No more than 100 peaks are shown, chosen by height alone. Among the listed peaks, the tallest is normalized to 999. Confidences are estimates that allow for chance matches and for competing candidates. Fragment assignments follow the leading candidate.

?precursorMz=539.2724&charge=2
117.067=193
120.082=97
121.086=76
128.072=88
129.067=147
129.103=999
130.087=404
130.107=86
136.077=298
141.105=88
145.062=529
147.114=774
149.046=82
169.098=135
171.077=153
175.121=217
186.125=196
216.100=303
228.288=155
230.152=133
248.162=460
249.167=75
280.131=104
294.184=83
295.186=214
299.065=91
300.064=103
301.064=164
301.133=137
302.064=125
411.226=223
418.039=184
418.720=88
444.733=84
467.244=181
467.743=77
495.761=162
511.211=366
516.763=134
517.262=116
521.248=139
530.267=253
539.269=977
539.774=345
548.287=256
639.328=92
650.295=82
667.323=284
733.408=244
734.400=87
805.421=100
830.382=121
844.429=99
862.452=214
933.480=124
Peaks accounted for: 129.103 = y1-H2O; 130.087 = y1-NH3; 130.107 = y1-H2O+i; 136.077 = immonium Y; 147.114 = y1; 216.100 = b2; 230.152 = y2-H2O; 248.162 = y2; 249.167 = y2+i; 411.226 = y3; 530.267 = b5; 548.287 = y4; 639.328 = a6; 650.295 = b6-NH3; 667.323 = b6; 830.382 = b7; 844.429 = y7-H2O; 862.452 = y7
Proposed sequence: NTNISHYTK, very strong
Modified residues: none | Calculated mass: 1076.5251 Da | Bonds covered: 5 of 8 | Precursor neutral mass: 1076.530 Da

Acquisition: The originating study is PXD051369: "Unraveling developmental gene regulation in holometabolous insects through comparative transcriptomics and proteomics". organism=Bombyx mori. Experimental condition: material: whole animal; time: egg, freshly laid (white); stage: egg. Protease for the digest: trypsin. MS2 spectra: HCD, acquired on Orbitrap Exploris 480.